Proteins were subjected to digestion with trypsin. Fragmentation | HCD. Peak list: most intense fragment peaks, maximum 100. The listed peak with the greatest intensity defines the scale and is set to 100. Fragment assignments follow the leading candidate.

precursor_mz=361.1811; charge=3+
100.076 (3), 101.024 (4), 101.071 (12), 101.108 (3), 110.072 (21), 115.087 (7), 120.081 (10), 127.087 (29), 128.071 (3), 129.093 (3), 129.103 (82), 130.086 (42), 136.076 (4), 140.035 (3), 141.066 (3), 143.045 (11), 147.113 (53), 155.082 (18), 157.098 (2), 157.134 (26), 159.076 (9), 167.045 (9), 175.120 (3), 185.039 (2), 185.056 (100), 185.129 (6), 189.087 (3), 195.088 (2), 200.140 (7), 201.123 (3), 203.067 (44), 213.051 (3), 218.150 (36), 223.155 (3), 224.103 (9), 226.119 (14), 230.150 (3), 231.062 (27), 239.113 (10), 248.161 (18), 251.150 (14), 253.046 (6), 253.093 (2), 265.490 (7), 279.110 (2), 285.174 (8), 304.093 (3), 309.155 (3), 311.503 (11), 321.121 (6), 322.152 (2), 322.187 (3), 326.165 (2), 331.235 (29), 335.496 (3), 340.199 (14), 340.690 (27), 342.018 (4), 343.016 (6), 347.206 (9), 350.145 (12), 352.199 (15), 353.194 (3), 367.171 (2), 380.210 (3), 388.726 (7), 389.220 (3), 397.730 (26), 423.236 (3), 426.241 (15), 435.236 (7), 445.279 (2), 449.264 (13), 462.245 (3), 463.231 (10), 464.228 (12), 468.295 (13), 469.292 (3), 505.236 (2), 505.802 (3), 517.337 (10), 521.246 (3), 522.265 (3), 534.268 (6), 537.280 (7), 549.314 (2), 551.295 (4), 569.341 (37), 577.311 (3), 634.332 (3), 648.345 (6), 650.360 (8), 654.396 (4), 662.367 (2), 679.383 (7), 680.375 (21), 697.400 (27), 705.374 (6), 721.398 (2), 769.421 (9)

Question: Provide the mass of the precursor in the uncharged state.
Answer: Neutral mass = 3 × (m/z − 1.00728) = 1080.521 Da.

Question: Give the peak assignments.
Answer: 101.071 -> imm Q | 101.108 -> imm K | 110.072 -> imm H | 127.087 -> internal GP-CO | 129.103 -> y1-H2O | 130.086 -> y1-NH3 | 147.113 -> y1 | 155.082 -> internal GP | 200.140 -> y2-H2O | 201.123 -> y2-NH3 | 203.067 -> a2 | 213.051 -> b2-H2O | 218.150 -> y2 | 223.155 -> internal HL-CO | 226.119 -> internal PQ | 231.062 -> b2 | 239.113 -> internal TH | 251.150 -> internal HL | 265.490 -> y7+++ | 285.174 -> y5++ | 322.187 -> internal HLA | 331.235 -> y3 | 340.199 -> y6-H2O++ | 340.690 -> y6-NH3++ | 352.199 -> internal THL | 367.171 -> internal QTH | 388.726 -> y7-H2O++ | 389.220 -> y7-NH3++ | 397.730 -> y7++ | 423.236 -> internal THLA | 426.241 -> y8++ | 464.228 -> internal PQTH | 468.295 -> y4 | 569.341 -> y5 | 577.311 -> internal PQTHL | 648.345 -> internal PQTHLA | 679.383 -> y6-H2O | 680.375 -> y6-NH3 | 697.400 -> y6

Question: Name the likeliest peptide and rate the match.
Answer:
1. DDGPQTHLAK, probability 99%
Probably co-isolated: ALKDHGVITK, 3+, precursor 361.22. Ions: 185.129 -> b2 | 248.161 -> y2 | 517.337 -> y5 | 654.396 -> y6 | 721.398 -> b7 | 769.421 -> y7